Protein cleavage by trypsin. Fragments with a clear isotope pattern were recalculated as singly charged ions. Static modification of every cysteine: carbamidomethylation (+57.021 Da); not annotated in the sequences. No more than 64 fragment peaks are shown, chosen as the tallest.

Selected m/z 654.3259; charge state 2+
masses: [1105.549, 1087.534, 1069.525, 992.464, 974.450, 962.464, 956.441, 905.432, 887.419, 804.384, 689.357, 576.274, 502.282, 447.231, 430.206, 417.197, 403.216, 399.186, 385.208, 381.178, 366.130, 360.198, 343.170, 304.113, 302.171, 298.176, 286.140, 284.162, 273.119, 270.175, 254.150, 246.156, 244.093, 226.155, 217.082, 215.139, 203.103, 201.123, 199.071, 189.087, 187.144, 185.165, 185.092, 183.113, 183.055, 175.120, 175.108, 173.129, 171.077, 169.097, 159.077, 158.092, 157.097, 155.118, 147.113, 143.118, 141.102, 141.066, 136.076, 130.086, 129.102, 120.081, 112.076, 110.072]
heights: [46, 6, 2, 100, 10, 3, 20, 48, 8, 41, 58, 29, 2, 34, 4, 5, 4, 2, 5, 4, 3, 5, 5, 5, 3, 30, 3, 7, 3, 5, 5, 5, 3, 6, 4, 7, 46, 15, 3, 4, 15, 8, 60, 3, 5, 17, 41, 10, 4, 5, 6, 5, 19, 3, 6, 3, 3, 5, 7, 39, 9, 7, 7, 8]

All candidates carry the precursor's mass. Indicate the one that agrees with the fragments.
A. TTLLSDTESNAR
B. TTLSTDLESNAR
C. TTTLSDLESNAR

Candidate B: TTLSTDLESNAR.

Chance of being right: 99%
Marked peaks:
m/z 175.120: y1
m/z 246.156: y2
m/z 360.198: y3
m/z 447.231: y4
m/z 576.274: y5
m/z 689.357: y6
m/z 804.384: y7
m/z 905.432: y8
m/z 992.464: y9
m/z 1105.549: y10
m/z 203.103: b2
m/z 403.216: b4
m/z 158.092: y1-NH3
m/z 343.170: y3-NH3
m/z 430.206: y4-NH3
m/z 887.419: y8-H2O
m/z 974.450: y9-H2O
m/z 1087.534: y10-H2O
m/z 185.092: b2-H2O
m/z 298.176: b3-H2O
m/z 385.208: b4-H2O
m/z 175.108: a2
m/z 171.077: internal ST-H2O
m/z 173.129: internal LS-CO
m/z 183.113: internal LS-H2O
m/z 187.144: internal TL-CO
m/z 189.087: internal ST
m/z 199.071: internal TD-H2O
m/z 201.123: internal LS
m/z 215.139: internal TL
m/z 217.082: internal TD
m/z 273.119: internal SNA
m/z 284.162: internal TLS-H2O
m/z 302.171: internal TLS
m/z 304.113: internal STD
m/z 417.197: internal LSTD